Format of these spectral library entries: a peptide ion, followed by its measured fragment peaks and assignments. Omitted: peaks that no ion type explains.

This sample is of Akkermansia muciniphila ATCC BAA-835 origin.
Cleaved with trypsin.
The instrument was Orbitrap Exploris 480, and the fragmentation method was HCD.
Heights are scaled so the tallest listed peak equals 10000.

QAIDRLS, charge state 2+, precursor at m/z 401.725
101.071,1078 (a1+)
106.050,765 (y1+)
172.108,862 (a2+)
182.093,1246 (b2-H2O+)
183.077,714 (b2-NH3+)
283.656,945 (b5-H2O++)
302.179,511 (y5++)
349.203,1040 (b6++)
375.235,1721 (y3+)
385.219,751 (int IDR)
392.719,10000 (prec-H2O++)
490.262,7710 (y4+)
567.289,2104 (b5-NH3+)
603.347,5938 (y5+)
674.384,1611 (y6+)
Estimated confidence: very strong

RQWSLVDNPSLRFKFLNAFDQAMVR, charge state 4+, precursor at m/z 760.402
120.081,5951 (immonium F)
159.092,2192 (immonium W)
173.129,3150 (int SL-CO)
175.119,2044 (y1+)
201.124,2035 (int SL)
476.266,2256 (y4+)
558.278,1417 (b4+)
604.324,5191 (y5+)
671.362,4073 (b5+)
719.357,10000 (y6+)
770.432,1401 (b6+)
864.464,1993 (b14++)
866.422,7056 (y7+)
885.458,6341 (b7+)
937.466,3319 (y8+)
938.010,1409 (b15++)
994.537,1581 (b16++)
999.504,3182 (b8+)
1020.538,1527 (y17++)
1051.501,3462 (y9+)
1078.555,1594 (b9-H2O+)
Estimated confidence: very strong

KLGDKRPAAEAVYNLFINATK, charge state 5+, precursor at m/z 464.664
120.081,7017 (immonium F)
129.102,1749 (y1-H2O+)
136.076,6885 (immonium Y)
173.092,981 (int AT)
200.140,559 (int NL-CO)
228.134,465 (int NL)
248.161,1112 (y2+)
278.112,1661 (int YN)
319.199,1118 (y3+)
414.236,1438 (b4+)
416.215,679 (y4-NH3+)
433.241,3894 (y4+)
469.285,470 (b9++)
505.274,436 (b14+++)
533.805,1092 (b10++)
546.324,4961 (y5+)
560.813,670 (b11-NH3++)
569.322,6523 (b11++)
610.349,842 (b12-NH3++)
618.856,10000 (b12++)
691.380,435 (b19+++)
693.396,3689 (y6+)
700.389,3425 (b13++)
757.414,4597 (b14++)
806.476,576 (y7+)
813.961,445 (b15++)
Estimated confidence: very strong

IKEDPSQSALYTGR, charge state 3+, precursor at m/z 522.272
101.071,1610 (immonium Q)
102.055,470 (immonium E)
136.076,1351 (immonium Y)
175.119,1046 (y1+)
232.140,613 (y2+)
242.187,673 (b2+)
305.173,495 (y5++)
316.163,527 (y3-NH3+)
333.188,3444 (y3+)
373.171,610 (int KED)
390.696,645 (b7-H2O++)
434.214,1392 (b8-H2O++)
439.231,531 (y8-H2O++)
443.217,845 (b8++)
469.735,483 (b9-H2O++)
486.256,1519 (b4+)
496.252,10000 (y4+)
609.336,7704 (y5+)
652.331,964 (b6-H2O+)
670.342,1013 (b6+)
680.373,3055 (y6+)
749.397,512 (y7-H2O+)
767.401,4962 (y7+)
798.399,808 (b7+)
867.420,686 (b8-H2O+)
885.437,666 (b8+)
895.463,543 (y8+)
956.468,1472 (b9+)
Estimated confidence: very strong